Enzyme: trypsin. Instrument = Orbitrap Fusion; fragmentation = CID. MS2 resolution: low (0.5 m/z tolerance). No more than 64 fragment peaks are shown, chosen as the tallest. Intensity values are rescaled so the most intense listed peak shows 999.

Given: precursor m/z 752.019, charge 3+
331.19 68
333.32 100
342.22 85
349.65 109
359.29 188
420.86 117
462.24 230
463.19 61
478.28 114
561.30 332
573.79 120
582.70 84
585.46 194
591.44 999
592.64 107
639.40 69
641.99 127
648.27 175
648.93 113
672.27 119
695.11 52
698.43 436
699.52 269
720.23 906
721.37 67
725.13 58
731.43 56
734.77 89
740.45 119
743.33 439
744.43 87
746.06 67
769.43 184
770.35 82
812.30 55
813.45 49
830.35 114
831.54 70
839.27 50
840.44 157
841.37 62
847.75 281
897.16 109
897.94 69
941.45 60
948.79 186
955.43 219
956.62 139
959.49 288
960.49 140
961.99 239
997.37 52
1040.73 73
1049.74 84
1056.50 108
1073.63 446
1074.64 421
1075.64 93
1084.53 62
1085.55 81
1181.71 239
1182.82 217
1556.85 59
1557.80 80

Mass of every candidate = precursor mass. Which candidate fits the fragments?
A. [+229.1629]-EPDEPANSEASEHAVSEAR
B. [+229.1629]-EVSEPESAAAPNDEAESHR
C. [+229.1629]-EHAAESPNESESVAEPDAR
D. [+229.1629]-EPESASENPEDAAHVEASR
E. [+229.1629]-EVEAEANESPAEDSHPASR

[+229.1629]-EPESASENPEDAAHVEASR, labeled D.

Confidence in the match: firm, 99%
Fragment matches:
a1 331.19
y3 333.32
y6^2+ 349.65
b1 359.29
y8^2+ 420.86
y4 462.24
y4 13C 463.19
y9^2+ 478.28
y5 561.30
b3 585.46
y11^2+ 591.44
y12-H2O^2+ 639.40
y12^2+ 648.27
b4 672.27
y6 698.43
b12^2+ or b5 743.33
parent-H2O^3+ 746.06
y7 769.43
y7 13C 770.35
b6 830.35
b6 13C 831.54
y8 840.44
y8 13C 841.37
b14^2+ 847.75
b15^2+ 897.16
b7-H2O 941.45
y18^2+ 948.79
y9 955.43
y9 13C 956.62
b7 959.49
b7 13C 960.49
b18^2+ 1040.73
b8-NH3 1056.50
b8 1073.63
y10 1084.53
y11 1181.71
y11 13C 1182.82
b13 1556.85